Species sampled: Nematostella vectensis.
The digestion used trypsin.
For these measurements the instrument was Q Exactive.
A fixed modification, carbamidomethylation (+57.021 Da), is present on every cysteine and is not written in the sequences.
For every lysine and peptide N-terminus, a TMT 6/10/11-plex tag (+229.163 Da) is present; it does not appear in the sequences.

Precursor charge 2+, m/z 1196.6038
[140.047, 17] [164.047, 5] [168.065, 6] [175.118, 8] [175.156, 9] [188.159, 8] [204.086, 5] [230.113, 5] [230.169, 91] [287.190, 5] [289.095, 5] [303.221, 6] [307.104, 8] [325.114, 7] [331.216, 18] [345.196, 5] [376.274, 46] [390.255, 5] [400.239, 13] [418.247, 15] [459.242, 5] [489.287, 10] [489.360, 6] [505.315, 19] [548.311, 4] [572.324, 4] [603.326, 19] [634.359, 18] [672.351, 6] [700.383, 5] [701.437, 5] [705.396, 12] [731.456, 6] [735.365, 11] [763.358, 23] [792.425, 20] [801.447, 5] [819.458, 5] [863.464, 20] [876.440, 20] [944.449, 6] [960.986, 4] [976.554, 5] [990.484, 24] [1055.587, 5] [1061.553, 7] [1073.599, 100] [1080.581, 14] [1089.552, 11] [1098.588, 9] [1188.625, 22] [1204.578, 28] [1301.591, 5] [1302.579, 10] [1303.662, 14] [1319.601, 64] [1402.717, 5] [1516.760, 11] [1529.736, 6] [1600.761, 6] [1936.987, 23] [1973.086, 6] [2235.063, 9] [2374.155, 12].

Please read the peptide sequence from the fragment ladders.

The precursor m/z of 1196.6038 at charge 2+ translates to a neutral mass of 2391.193 Da.

For the y series, read from the C-terminus and start from water plus a proton (19.018):
y1 376.274: +357.256 = K(+229.16)
y2 505.315: +129.041 = E
y3 634.359: +129.044 = E
y4 705.396: +71.037 = A
y5 792.425: +87.029 = S
y6 863.464: +71.039 = A
y7 976.554: +113.090 = L/I
y8 1073.599: +97.045 = P
y9 1188.625: +115.026 = D
y10 1303.662: +115.037 = D
y11 1402.717: +99.055 = V
y12 1516.760: +114.043 = N
Spacing between the final y ion and MH+: 875.44 = an open gap

In the b series, reading runs from the N-terminus and begins at a proton (1.007):
b1 331.216: +330.209 = T with the terminal +229.16
b2 418.247: +87.031 = S
b3 489.287: +71.040 = A
b4 603.326: +114.039 = N
b5 763.358: +160.032 = C(+57.02)
b6 876.440: +113.082 = L/I
b7 990.484: +114.044 = N
b8 1089.552: +99.068 = V
b9 1204.578: +115.026 = D
b10 1319.601: +115.023 = D
b12 1529.736: +210.135 = a gap consistent with L/I + P
b13 1600.761: +71.025 = A

Sequence matched: TSANCLNVDDPLASAEEK (theoretical mass 2391.199 Da). Note that the steps do not separate L from I.

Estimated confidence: confident, 99%
Annotated peaks: 230.113 (internal ASA) | 230.169 (whole tag) | 303.221 (a1) | 331.216 (b1) | 376.274 (y1) | 390.255 (a2) | 400.239 (b2-H2O) | 418.247 (b2) | 489.287 (b3) | 505.315 (y2) | 603.326 (b4) | 634.359 (y3) | 705.396 (y4) | 735.365 (a5) | 763.358 (b5) | 792.425 (y5) | 863.464 (y6) | 876.440 (b6) | 976.554 (y7) | 990.484 (b7) | 1055.587 (y8-H2O) | 1061.553 (a8) | 1073.599 (y8) | 1089.552 (b8) | 1188.625 (y9) | 1204.578 (b9) | 1301.591 (b10-H2O) | 1302.579 (b10-NH3) | 1303.662 (y10) | 1319.601 (b10) | 1402.717 (y11) | 1516.760 (y12) | 1529.736 (b12) | 1600.761 (b13)